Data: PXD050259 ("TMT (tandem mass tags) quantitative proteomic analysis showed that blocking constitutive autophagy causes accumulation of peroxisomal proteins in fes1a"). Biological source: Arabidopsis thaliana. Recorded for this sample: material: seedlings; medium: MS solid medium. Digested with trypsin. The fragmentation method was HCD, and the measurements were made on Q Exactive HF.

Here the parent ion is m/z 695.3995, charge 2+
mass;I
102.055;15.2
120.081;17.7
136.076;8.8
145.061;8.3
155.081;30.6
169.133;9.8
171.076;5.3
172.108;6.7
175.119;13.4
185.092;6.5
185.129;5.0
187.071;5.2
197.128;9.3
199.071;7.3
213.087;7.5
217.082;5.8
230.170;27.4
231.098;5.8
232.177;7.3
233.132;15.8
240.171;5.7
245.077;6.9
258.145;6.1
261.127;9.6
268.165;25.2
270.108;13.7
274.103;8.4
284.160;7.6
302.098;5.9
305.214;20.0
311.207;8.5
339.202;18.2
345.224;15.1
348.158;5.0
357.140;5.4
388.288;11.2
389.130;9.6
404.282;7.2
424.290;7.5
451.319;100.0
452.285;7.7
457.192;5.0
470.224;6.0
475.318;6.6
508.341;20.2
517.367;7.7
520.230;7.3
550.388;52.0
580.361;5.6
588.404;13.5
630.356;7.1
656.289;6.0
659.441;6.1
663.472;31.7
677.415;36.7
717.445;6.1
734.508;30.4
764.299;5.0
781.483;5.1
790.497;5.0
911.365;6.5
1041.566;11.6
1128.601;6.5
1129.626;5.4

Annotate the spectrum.
y1 at 451.319, y2 at 550.388, y3 at 663.472, y4 at 734.508, b2 at 145.061, b3 at 274.103, b4 at 389.130, b7 at 656.289, int PGL at 268.165, int DPG at 270.108, int GED at 302.098, int PGLA at 339.202, int PGLAL at 452.285, imm(E) at 102.055, cleaved tag at 305.214

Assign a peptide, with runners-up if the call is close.
SGEDPGLALVK[TMTpro] (prob. 99%)

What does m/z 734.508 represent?
m/z 734.508 represents y4, namely the last 4 residues (ALVK), charge 1+.

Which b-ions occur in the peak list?
b2, b3, b4 and b7.

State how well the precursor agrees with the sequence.
By calculation the m/z is 695.3991, which means an error of +0.6 ppm.

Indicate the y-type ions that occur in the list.
y1, y2, y3 and y4.